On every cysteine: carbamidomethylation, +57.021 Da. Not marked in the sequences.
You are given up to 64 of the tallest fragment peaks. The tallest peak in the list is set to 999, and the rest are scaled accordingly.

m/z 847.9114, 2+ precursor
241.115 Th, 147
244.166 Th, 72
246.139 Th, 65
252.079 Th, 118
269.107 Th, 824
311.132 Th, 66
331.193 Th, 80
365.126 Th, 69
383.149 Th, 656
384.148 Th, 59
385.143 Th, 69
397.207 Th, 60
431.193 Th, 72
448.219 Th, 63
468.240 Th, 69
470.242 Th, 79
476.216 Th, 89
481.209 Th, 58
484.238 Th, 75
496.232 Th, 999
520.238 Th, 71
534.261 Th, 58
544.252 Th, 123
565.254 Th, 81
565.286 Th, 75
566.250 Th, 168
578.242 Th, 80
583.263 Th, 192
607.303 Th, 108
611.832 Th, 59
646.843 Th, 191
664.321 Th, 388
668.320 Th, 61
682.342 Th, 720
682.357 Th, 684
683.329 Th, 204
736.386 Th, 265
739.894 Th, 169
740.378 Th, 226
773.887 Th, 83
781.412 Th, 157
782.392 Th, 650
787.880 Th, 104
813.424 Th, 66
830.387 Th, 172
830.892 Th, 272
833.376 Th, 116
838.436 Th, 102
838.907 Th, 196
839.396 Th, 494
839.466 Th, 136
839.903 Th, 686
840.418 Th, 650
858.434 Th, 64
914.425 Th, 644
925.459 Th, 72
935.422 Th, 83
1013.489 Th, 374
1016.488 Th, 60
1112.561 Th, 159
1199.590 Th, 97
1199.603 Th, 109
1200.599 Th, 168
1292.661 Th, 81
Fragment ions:
| m/z | ion |
|---|---|
| 244.166 | y2+ +PK |
| 331.193 | y3+ +S |
| 607.303 | y5+ +EF |
| 914.425 | y8+ +GSY |
| 1013.489 | y9+ +V |
| 1112.561 | y10+ +V |
| 1199.590 | y11+ +S |
| 782.392 | y14++ +HNL |
| 269.107 | b2+ +MH |
| 383.149 | b3+ +N |
| 496.232 | b4+ +L |
| 583.263 | b5+ +S |
| 682.342 | b6+ +V |
| 781.412 | b7+ +V |
| 838.436 | b8+ +G |
| 925.459 | b9+ +S |
| 773.887 | y14-NH3++ |
| 565.254 | b5-H2O+ |
| 566.250 | b5-NH3+ |
| 664.321 | b6-H2O+ |
| 241.115 | a2+ |
| 468.240 | a4+ |
| 838.907 | parent-H2O++ |
| 839.396 | parent-NH3++ |
| 839.903 | parent-NH3++ 13C |
Call: MHNLSVVGSYEFSPK
Confidence: 0.99
Other candidates: nothing close
Modified residues: none
Formula: C76H115N19O23S
Calculated monoisotopic mass: 1693.8134 Da
Measured neutral mass: 1693.808 Da

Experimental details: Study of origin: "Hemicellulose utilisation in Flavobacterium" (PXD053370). The specimen is from Flavobacterium sp. F52. Experimental condition: strain: DSM2064 (UW101); material: whole cells; medium: minimal A medium with xyloglucan. Digestion was done with trypsin. Tandem mass spectra were obtained on Orbitrap Fusion.